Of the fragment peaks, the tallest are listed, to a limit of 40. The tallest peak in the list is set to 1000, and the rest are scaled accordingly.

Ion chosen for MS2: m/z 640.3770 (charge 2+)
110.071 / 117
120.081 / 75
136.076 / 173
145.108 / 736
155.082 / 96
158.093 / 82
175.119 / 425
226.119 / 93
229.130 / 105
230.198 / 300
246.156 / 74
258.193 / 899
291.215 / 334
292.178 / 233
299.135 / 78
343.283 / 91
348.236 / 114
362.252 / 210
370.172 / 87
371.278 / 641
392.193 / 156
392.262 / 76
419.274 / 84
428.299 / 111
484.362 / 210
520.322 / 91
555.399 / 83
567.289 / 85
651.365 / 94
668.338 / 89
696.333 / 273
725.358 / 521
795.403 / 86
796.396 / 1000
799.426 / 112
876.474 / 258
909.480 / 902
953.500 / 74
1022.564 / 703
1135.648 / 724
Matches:
1. [iTRAQ4plex]-LIIAGTSAYAR (secure)
Modified residues: an iTRAQ 4-plex tag on the N-terminus; Formula: C55[13C]3H98N15[15N]O16; Calculated monoisotopic mass: 1278.7418 Da; Error: -1.8 ppm; Backbone bonds with an ion: 8 of 10; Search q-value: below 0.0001; Protein match: Serine hydroxymethyltransferase, mitochondrial (Shmt2, Q9CZN7); Protein positions: 220-230; Species: Mus musculus; Precursor neutral mass: 1278.739 Da; Residues the ladder does not order: S7-Y9
Fragment ions: 175.119 [y1]; 246.156 [y2]; 567.289 [y5]; 668.338 [y6]; 725.358 [y7]; 796.396 [y8]; 909.480 [y9]; 1022.564 [y10]; 258.193 [b1]; 371.278 [b2]; 484.362 [b3]; 555.399 [b4]; 158.093 [y1-NH3]; 229.130 [y2-NH3]; 392.193 [y3-NH3]; 230.198 [a1]; 343.283 [a2]; 136.076 [Imm-Y]; 145.108 [intact tag]

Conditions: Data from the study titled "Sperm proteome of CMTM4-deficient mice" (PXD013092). Sample: Mus musculus. The sample: material: sperm; itraq mix: Cmtm4 knockout and wild type. Peptides were generated by digestion with trypsin. Mass spectrometer: Q Exactive.